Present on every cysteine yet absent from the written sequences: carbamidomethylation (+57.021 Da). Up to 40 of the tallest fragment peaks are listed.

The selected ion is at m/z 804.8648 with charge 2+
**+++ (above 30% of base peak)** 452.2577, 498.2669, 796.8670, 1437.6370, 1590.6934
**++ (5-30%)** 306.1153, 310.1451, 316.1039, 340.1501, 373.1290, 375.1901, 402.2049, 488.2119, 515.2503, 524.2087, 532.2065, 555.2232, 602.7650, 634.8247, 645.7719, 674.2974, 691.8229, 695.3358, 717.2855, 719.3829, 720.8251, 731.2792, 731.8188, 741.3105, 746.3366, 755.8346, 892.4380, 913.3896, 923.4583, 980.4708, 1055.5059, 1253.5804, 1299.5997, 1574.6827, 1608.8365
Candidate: TAHDEYWHAHVDK [99%]
PTMs: none
Monoisotopic mass: 1607.7117 Da
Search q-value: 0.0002
Protein match: 2-oxoglutarate and iron-dependent oxygenase domain-containing protein 3 (Ogfod3, Q9D136)
Species: Mus musculus
Order not fixed by the main ion series: T1-H3, D4-E5, W7-A9, H10-V11
Assignments: {"b3": 310.1451, "y4": 498.2669, "b11 2+": 674.2974, "b6": 717.2855, "b12 2+": 731.8188, "y7": 892.4380, "y8": 1055.5059, "y10": 1299.5997}

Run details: Species: Mus musculus. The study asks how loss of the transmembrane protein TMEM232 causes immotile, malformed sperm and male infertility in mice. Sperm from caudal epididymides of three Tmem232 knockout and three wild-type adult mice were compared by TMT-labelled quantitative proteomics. The sample: material: sperm from caudal epididymis; time: 8 weeks old; multiplexed genotypes: Tmem232 knockout and wild type. Digestion of the proteins employed trypsin. The measurements were made on timsTOF Pro. These are deconvoluted peaks, so an ion of higher charge, the precursor included, can appear at its 1+ m/z.